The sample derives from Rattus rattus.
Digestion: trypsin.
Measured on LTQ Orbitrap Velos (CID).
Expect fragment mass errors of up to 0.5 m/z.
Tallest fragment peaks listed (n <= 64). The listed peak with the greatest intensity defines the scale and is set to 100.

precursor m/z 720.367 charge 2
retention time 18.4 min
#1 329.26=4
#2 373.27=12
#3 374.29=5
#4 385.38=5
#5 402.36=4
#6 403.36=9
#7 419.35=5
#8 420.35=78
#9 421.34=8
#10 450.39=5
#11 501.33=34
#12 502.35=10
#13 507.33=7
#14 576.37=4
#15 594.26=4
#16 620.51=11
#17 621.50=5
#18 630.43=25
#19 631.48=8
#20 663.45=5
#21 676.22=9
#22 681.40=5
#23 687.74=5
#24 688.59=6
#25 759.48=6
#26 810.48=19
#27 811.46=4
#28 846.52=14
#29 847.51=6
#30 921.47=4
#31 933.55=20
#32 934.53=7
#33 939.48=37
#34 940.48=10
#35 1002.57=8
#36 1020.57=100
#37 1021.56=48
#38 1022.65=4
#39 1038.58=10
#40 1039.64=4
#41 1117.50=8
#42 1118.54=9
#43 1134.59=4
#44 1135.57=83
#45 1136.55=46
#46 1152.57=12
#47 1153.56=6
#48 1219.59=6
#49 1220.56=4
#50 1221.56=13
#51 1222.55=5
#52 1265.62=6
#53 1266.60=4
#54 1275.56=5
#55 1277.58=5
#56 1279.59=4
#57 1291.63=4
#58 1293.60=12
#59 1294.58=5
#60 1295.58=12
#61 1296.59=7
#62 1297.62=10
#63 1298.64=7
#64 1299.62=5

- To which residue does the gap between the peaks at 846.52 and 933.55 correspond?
  gap=87.03; residue=serine (S); residue mass=87.03

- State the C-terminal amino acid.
  R (arginine).

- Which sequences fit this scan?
  (itraq8)-DSSSEEVNLR, probability 0.99

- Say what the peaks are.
  385.38 [y3-NH3], 402.36 [y3], 420.35 [b1], 421.34 [b1 M+1], 501.33 [y4], 502.35 [y4 M+1], 507.33 [b2], 576.37 [b3-H2O], 594.26 [b3], 630.43 [y5], 631.48 [y5 M+1], 663.45 [b4-H2O], 681.40 [b4], 759.48 [y6], 810.48 [b5], 811.46 [b5 M+1], 846.52 [y7], 847.51 [y7 M+1], 921.47 [b6-H2O], 933.55 [y8], 934.53 [y8 M+1], 939.48 [b6], 940.48 [b6 M+1], 1002.57 [y9-H2O], 1020.57 [y9], 1021.56 [y9 M+1], 1038.58 [b7], 1039.64 [b7 M+1], 1134.59 [b8-H2O], 1135.57 [b8-NH3], 1136.55 [b8-NH3 M+1], 1152.57 [b8], 1153.56 [b8 M+1], 1265.62 [b9], 1266.60 [b9 M+1]